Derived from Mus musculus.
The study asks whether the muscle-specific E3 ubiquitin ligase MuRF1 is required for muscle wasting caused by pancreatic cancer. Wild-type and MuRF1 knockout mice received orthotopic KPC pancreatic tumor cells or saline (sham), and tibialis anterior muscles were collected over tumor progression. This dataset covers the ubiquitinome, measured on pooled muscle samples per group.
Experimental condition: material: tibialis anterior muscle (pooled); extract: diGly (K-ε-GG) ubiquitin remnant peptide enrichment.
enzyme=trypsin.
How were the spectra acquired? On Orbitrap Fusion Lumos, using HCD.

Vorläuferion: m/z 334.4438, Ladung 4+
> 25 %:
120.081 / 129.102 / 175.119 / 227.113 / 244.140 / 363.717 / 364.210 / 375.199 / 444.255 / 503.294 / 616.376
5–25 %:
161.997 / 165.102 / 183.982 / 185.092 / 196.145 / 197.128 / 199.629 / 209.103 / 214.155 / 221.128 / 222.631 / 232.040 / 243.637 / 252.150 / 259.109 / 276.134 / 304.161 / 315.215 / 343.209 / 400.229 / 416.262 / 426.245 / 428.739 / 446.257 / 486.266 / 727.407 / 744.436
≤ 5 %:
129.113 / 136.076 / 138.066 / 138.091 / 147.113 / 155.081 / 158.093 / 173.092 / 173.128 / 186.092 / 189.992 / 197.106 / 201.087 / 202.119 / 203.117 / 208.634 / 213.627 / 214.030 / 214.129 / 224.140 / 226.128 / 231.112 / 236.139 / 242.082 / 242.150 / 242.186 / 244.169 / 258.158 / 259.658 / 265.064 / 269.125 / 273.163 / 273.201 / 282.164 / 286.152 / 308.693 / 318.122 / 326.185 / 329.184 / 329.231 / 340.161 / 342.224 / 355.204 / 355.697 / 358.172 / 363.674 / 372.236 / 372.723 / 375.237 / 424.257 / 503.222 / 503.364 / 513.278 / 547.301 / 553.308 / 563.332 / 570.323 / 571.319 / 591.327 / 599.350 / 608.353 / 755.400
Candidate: SRVTFQLKAER, near certain
Chemical formula: C58H99N19O17
Calculated monoisotopic mass: 1333.7466 Da
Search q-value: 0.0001
Neutral mass: 1333.746 Da
Order not shown by the fragments: S1-R2
Peak identities: 120.081: immonium F, 129.113: immonium R, 158.093: y1-NH3+, 173.092: int AE-CO, 175.119: y1+, 201.087: int AE, 213.627: b4-H2O++, 214.155: int QL-CO, 222.631: b4++, 226.128: b2-H2O+, 227.113: b2-NH3+, 242.150: int QL, 242.186: int LK, 243.637: y4-NH3++, 244.140: b2+, 252.150: y4++, 276.134: int FQ, 286.152: y2-H2O+, 304.161: y2+, 308.693: y5++, 315.215: a3+, 326.185: b3-NH3+, 329.184: int KAE, 343.209: b3+, 358.172: y3-NH3+, 363.717: y6-H2O++, 364.210: y6-NH3++, 372.723: y6++, 375.199: y3+, 416.262: a4+, 426.245: b4-H2O+, 444.255: b4+, 446.257: y7++, 486.266: y4-NH3+, 503.294: y4+, 563.332: a5+, 591.327: b5+, 599.350: y5-NH3+, 616.376: y5+, 727.407: y6-NH3+, 744.436: y6+